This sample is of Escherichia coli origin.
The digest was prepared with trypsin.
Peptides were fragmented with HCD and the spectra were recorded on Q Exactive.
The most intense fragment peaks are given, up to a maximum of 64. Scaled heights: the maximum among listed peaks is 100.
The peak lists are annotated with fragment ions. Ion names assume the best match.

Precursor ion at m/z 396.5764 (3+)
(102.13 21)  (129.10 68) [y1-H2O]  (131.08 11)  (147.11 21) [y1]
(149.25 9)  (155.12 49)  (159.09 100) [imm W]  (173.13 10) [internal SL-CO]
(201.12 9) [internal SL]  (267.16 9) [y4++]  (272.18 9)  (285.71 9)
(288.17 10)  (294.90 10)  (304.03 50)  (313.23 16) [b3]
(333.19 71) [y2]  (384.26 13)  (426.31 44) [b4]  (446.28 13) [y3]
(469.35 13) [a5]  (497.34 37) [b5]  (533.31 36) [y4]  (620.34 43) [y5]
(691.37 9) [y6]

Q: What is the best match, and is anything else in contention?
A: KLAIAASSLWK
Confidence: very high, 99%

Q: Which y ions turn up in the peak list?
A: y1, y2, y3, y4, y5 and y6.

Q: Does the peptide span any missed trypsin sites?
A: Total missed: 1 (after K1).

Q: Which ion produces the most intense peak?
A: The peak at m/z 159.09 is imm W: the immonium ion of tryptophan.